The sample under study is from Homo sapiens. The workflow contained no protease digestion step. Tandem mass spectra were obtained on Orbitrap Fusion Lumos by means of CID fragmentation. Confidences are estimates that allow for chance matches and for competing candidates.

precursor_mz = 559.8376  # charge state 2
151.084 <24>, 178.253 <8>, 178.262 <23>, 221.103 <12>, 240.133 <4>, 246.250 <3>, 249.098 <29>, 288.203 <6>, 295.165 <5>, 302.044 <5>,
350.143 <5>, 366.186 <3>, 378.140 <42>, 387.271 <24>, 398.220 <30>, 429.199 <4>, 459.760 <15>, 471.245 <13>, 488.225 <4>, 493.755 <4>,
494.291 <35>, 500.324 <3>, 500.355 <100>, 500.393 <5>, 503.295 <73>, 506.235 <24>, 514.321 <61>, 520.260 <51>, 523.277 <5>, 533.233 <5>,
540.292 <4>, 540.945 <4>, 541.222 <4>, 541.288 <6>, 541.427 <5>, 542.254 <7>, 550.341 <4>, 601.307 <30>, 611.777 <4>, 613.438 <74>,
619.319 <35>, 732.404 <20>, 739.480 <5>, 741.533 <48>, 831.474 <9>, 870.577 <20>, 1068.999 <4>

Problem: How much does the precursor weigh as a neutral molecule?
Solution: That works out to 1117.661 Da: (m/z − 1.00728) × 2.

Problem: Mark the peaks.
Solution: y2 +RI (288.203), y3 +V (387.271), y4 +I (500.355), y5 +L (613.438), y6 +K (741.533), y7 +E (870.577), b2 +[Gln->pyro-Glu]-QH (249.098), b3 +E (378.140), b4 +K (506.235), b5 +L (619.319), b6 +I (732.404), b7 +V (831.474), b8 2+ +R (494.291), b4-H2O (488.225), b5-H2O (601.307), a2 (221.103), a3 (350.143)

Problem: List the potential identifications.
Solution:
1. [Gln->pyro-Glu]-QHEKLIVRI 99%

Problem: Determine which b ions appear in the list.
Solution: b2, b3, b4, b5, b6, b7 and b8.